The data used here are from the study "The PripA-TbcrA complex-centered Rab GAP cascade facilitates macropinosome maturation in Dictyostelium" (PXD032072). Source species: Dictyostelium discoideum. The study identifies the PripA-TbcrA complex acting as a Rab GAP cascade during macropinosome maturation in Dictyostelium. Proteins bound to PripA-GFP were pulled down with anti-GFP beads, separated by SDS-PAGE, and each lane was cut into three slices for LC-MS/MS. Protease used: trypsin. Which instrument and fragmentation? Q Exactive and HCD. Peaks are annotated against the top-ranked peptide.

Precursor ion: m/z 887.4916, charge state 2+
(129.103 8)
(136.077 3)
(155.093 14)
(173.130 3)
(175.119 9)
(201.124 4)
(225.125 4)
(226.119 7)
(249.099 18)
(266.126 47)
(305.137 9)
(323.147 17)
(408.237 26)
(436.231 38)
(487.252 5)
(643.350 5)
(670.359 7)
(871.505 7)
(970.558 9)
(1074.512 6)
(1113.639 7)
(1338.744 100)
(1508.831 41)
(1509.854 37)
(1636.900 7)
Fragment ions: [(175.119, "y1 +R"), (871.505, "y7"), (970.558, "y8 +V"), (1113.639, "y9 +E[+14.0157]"), (1338.744, "y11 +PQ"), (1508.831, "y13 +GL"), (1636.900, "y14 +Q"), (266.126, "b2 +HQ"), (323.147, "b3 +G"), (436.231, "b4 +L"), (249.099, "b2-NH3"), (305.137, "b3-H2O"), (408.237, "a4"), (226.119, "internal-PQ")]
Best candidate: HQGLPQE[+14.0157]VLNENLLR (0.85) / something unlisted (0.15)
Formula: C77H128N24O24
Monoisotopic mass: 1772.9533 Da
Mass error: +8.6 ppm
Explained intensity: 78%
Bonds covered: 8 of 14
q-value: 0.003
Precursor neutral mass: 1772.969 Da